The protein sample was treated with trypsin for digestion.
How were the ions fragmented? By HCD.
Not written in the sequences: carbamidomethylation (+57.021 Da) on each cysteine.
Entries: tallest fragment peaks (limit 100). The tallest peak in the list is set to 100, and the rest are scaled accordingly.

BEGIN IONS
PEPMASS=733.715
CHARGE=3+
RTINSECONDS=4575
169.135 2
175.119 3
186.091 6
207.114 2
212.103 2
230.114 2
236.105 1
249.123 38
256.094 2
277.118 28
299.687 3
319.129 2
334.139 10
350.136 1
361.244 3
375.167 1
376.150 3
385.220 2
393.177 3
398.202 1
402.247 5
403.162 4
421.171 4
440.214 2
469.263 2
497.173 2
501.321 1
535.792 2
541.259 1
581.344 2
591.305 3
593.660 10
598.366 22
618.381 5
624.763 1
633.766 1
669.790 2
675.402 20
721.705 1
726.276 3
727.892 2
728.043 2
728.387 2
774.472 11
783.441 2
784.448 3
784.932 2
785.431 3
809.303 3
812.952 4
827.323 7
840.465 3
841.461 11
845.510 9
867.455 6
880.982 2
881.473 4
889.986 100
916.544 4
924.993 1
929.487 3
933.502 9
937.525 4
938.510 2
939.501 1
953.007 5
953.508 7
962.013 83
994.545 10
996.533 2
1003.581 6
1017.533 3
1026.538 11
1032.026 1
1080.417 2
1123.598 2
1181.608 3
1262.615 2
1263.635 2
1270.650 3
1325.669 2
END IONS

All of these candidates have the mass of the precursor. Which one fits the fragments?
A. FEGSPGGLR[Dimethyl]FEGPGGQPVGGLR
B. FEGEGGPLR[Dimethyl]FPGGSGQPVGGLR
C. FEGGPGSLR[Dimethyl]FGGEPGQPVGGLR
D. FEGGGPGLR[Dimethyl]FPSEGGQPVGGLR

Answer: A

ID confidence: 0.90
Identified fragments: 175.119: y1 | 402.247: y4 | 501.321: y5 | 598.366: y6 | 299.687: y6^2 | 783.441: y8 | 840.465: y9 | 937.525: y10 | 469.263: y10^2 | 994.545: y11 | 1123.598: y12 | 1270.650: y13 | 727.892: y14^2 | 784.448: y15^2 | 812.952: y16^2 | 841.461: y17^2 | 889.986: y18^2 | 933.502: y19^2 | 962.013: y20^2 | 1026.538: y21^2 | 277.118: b2 | 334.139: b3 | 421.171: b4 | 929.487: b9 | 1262.615: b12 | 385.220: y4-17 | 581.344: y6-17 | 880.982: y18-18^2 | 881.473: y18-17^2 | 924.993: y19-17^2 | 953.007: y20-18^2 | 953.508: y20-17^2 | 1017.533: y21-18^2 | 403.162: b4-18 | 249.123: a2 | 393.177: a4 | 728.043: p-17^3 | 212.103: PGG internal | 728.387: y14^2 isotope